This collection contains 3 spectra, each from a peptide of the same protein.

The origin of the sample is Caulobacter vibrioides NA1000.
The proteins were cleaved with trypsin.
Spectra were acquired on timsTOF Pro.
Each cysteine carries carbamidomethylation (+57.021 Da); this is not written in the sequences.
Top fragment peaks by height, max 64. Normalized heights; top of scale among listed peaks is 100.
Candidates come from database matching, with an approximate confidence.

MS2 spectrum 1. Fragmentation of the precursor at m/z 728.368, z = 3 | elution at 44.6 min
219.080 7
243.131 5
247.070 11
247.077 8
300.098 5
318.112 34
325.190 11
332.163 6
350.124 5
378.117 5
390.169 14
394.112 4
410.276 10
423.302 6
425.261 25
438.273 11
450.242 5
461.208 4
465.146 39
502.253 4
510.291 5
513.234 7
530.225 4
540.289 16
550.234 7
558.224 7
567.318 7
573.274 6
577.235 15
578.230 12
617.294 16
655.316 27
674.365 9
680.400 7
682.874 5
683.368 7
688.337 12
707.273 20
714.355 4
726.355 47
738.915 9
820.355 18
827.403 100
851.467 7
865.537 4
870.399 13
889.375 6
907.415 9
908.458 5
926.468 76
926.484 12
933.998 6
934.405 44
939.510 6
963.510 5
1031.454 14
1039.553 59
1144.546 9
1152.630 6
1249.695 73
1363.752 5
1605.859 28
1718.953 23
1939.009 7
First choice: DMAM[+15.9949]LEINPLIVTADDHLR - 0.99
Fragment assignments: 425.261 -> y3 | 540.289 -> y4 | 655.316 -> y5 | 726.355 -> y6 | 827.403 -> y7 | 926.468 -> y8 | 1039.553 -> y9 | 1152.630 -> y10 | 1249.695 -> y11 | 1363.752 -> y12 | 738.915 -> y13 2+ | 1605.859 -> y14 | 1718.953 -> y15 | 247.077 -> b2 | 318.112 -> b3 | 465.146 -> b4 | 578.230 -> b5 | 707.273 -> b6 | 820.355 -> b7 | 934.405 -> b8 | 1031.454 -> b9 | 1144.546 -> b10 | 908.458 -> y8-H2O | 851.467 -> y15-NH3 2+ | 300.098 -> b3-H2O | 870.399 -> b8-CH4SO | 219.080 -> a2 | 550.234 -> a5 | 332.163 -> AM[+15.9949]L internal | 350.124 -> MAM[+15.9949] internal | 390.169 -> M[+15.9949]LE internal | 438.273 -> INPL internal | 461.208 -> AM[+15.9949]LE internal

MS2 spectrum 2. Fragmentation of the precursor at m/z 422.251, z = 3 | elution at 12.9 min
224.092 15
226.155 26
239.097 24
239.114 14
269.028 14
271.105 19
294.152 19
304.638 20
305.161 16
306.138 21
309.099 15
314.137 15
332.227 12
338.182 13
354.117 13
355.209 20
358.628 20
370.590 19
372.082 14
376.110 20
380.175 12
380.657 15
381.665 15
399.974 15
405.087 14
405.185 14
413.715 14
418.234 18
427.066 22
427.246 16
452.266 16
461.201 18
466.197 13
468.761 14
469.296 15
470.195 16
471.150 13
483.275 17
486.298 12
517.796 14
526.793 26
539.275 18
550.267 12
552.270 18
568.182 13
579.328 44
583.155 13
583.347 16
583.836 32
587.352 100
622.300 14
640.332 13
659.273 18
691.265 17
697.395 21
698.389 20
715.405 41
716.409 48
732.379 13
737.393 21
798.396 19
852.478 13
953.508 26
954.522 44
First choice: VLVTHQTGPKGK - 0.99
Fragment assignments: 332.227 -> y3 | 486.298 -> y5 | 587.352 -> y6 | 715.405 -> y7 | 852.478 -> y8 | 953.508 -> y9 | 526.793 -> y10 2+ | 583.347 -> y11 2+ | 697.395 -> y7-H2O | 698.389 -> y7-NH3 | 517.796 -> y10-H2O 2+ | 338.182 -> VTH internal

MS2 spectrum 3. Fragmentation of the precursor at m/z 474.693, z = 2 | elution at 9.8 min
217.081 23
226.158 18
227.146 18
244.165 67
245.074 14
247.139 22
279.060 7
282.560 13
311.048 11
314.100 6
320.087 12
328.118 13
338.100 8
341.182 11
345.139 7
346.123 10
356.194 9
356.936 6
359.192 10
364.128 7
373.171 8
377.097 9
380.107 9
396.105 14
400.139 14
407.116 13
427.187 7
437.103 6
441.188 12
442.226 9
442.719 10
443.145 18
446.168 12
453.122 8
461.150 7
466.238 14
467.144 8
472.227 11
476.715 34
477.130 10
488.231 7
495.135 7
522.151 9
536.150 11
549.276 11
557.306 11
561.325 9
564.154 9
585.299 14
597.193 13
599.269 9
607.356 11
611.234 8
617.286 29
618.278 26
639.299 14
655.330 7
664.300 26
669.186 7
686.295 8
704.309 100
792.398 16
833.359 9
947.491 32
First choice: DESEEDPK - 0.99
Fragment assignments: 244.165 -> y2 | 359.192 -> y3 | 488.231 -> y4 | 617.286 -> y5 | 704.309 -> y6 | 833.359 -> y7 | 245.074 -> b2 | 461.150 -> b4 | 341.182 -> y3-H2O | 599.269 -> y5-H2O | 686.295 -> y6-H2O | 314.100 -> b3-H2O | 443.145 -> b4-H2O | 217.081 -> a2 | 346.123 -> ESE internal

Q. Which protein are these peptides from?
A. Succinate--CoA ligase [ADP-forming] subunit beta (sucC, B8GYZ1).

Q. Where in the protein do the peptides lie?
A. VLVTHQTGPKGK (90-101), DMAMLEINPLIVTADDHLR (202-220), DESEEDPK (244-251).

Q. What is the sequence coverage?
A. The coverage comes to 39 of 399 residues, or 10%.